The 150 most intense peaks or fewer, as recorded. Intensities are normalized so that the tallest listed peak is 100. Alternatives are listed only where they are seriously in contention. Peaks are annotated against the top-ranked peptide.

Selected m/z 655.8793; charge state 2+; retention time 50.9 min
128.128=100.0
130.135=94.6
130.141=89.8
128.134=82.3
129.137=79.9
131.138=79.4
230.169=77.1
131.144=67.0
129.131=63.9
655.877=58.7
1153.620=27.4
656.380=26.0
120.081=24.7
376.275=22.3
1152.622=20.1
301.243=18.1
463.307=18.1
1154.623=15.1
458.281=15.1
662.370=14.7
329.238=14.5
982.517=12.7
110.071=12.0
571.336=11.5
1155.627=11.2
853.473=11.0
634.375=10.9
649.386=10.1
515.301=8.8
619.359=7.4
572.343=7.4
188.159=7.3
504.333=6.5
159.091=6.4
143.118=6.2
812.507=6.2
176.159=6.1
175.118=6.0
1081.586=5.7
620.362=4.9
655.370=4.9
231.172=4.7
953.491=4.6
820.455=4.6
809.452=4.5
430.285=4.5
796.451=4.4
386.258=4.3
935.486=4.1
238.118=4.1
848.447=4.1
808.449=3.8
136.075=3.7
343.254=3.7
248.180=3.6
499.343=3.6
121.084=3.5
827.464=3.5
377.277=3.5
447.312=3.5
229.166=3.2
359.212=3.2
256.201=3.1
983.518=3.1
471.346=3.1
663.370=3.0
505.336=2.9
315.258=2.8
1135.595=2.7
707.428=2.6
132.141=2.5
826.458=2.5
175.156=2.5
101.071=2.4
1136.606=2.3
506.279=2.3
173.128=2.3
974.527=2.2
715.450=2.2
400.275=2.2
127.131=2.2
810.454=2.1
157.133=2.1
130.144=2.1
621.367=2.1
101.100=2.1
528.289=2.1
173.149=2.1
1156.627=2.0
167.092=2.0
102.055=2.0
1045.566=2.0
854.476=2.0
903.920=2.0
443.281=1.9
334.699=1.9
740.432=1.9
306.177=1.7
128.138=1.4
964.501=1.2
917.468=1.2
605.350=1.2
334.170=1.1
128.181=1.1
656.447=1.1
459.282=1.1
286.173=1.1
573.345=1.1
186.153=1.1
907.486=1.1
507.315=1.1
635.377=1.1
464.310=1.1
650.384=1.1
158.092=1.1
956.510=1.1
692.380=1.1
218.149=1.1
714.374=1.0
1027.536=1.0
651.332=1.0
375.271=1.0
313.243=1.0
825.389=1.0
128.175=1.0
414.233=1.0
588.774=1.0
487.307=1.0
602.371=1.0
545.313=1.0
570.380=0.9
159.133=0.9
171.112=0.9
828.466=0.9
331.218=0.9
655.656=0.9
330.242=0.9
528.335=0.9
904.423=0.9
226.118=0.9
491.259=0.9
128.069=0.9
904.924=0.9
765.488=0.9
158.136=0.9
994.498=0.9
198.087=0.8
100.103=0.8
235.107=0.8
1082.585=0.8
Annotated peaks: 376.275 is y1+ +K(tmt), 463.307 is y2+ +S, 649.386 is y3+ +W, 796.451 is y4+ +F, 853.473 is y5+ +G, 982.517 is y6+ +E, 329.238 is b1+ +(tmt)-V, 458.281 is b2+ +E, 515.301 is b3+ +G, 662.370 is b4+ +F, 848.447 is b5+ +W, 935.486 is b6+ +S, 964.501 is y6-H2O+, 917.468 is b6-H2O+, 301.243 is a1+, 430.285 is a2+, 487.307 is a3+, 634.375 is a4+, 820.455 is a5+, 907.486 is a6+, 655.877 is prec++, 102.055 is Imm-E, 120.081 is Imm-F, 159.091 is Imm-W, 230.169 is tag ion, 127.131 is reporter, 128.128 is reporter, 128.134 is reporter, 128.138 is reporter, 129.131 is reporter, 129.137 is reporter, 130.135 is reporter, 130.141 is reporter, 130.144 is reporter, 131.138 is reporter, 131.144 is reporter, 121.084 is Imm-F iso1, 132.141 is reporter iso1, 231.172 is tag ion iso1, 330.242 is b1+ iso1, 377.277 is y1+ iso1, 459.282 is b2+ iso1, 464.310 is y2+ iso1, 635.377 is a4+ iso1, 650.384 is y3+ iso1, 656.380 is prec++ iso1, 663.370 is b4+ iso1, 854.476 is y5+ iso1, 983.518 is y6+ iso1
Rank 1: (tmt)-VEGFWSK(tmt)
ID confidence: 0.99
Mods: a TMT 6/10/11-plex tag on the N-terminus and a TMT 6/10/11-plex tag on K7
Share of listed intensity explained: 77%
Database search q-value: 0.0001
Protein: Activity-dependent neuroprotector homeobox protein (ADNP, Q9H2P0)
Neutral mass: 1309.744 Da
Order not shown by the fragments: none

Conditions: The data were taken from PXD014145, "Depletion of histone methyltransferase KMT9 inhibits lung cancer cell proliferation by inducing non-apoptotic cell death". Biological source: Homo sapiens. Sample conditions: strain: A549; material: cells; time: 3 days after transfection; medium: DMEM with 10% fetal calf serum; mixed conditions: siControl and siKMT9alpha knock-down, 4 replicates each. Cleavage enzyme: trypsin. The fragmentation method was HCD, and the measurements were made on Q Exactive.